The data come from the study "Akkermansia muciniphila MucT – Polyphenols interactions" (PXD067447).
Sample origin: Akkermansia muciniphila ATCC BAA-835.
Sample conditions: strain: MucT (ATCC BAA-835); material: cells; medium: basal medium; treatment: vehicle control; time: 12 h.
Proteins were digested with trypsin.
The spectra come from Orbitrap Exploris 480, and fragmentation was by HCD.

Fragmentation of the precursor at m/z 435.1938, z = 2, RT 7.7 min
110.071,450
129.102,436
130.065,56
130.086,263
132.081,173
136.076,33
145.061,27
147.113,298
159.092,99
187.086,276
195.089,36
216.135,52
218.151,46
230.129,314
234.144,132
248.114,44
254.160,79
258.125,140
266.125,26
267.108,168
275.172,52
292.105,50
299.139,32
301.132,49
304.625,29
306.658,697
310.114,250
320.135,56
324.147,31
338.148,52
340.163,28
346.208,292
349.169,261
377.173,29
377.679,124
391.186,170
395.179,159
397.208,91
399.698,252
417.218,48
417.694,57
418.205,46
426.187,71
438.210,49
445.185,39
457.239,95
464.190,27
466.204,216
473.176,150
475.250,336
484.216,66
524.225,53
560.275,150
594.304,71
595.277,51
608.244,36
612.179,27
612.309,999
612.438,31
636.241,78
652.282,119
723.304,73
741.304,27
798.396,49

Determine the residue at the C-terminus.
It is lysine (K).

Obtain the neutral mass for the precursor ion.
From (m/z − 1.00728) × 2 we get 868.373 Da.

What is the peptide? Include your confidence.
DGHYYSK
Match confidence: 99%
Other candidates: none close

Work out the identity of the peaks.
147.113 -> y1 | 234.144 -> y2 | 397.208 -> y3 | 560.275 -> y4 | 349.169 -> y5++ | 377.679 -> y6++ | 310.114 -> b3 | 473.176 -> b4 | 636.241 -> b5 | 129.102 -> y1-H2O | 130.086 -> y1-NH3 | 216.135 -> y2-H2O | 340.163 -> y5-H2O++ | 292.105 -> b3-H2O | 145.061 -> a2 | 445.185 -> a4 | 608.244 -> a5 | 426.187 -> precursor-H2O++ | 464.190 -> internal HYY | 110.071 -> immonium H | 136.076 -> immonium Y
Probable second peptide in the scan: AWHEAGAK/2 at m/z 435.22, with 218.151 -> y2 | 258.125 -> b2 | 275.172 -> y3 | 346.208 -> y4 | 395.179 -> b3 | 475.250 -> y5 | 524.225 -> b4 | 612.309 -> y6 | 652.282 -> b6